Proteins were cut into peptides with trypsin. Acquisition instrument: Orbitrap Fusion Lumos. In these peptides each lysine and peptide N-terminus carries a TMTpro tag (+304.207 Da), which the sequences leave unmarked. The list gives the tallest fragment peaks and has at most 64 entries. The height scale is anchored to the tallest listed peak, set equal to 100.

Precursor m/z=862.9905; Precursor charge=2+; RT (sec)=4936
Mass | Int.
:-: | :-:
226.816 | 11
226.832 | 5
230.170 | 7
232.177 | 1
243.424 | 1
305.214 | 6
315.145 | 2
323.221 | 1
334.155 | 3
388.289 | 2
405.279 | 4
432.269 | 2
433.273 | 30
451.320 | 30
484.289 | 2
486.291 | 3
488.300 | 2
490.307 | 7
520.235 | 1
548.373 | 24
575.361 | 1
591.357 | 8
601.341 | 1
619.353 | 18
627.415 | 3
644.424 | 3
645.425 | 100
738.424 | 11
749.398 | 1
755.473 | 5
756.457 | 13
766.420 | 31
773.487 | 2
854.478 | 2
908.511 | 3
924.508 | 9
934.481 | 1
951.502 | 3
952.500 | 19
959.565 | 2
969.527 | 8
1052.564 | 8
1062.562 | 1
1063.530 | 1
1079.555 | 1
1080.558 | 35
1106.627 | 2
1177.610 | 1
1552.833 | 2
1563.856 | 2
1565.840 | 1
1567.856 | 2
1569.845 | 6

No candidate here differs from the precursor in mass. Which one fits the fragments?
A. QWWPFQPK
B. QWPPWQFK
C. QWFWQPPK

C. Matched b and y fragment ions: 6 for A, 4 for B and 12 for C.

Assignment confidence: 99%
Explained peaks:
305.214 intact tag
315.145 int. WQ
334.155 int. WF
405.279 a1
433.273 b1
451.320 y1
520.235 int. WFW
548.373 y2
591.357 a2
601.341 b2-18
619.353 b2
627.415 y3-18
645.425 y3
738.424 a3
749.398 b3-17
755.473 y4-18
756.457 y4-17
766.420 b3
773.487 y4
854.478 parent-17(2+)
924.508 a4
934.481 b4-18
952.500 b4
959.565 y5
1052.564 a5
1063.530 b5-17
1080.558 b5
1106.627 y6
1177.610 b6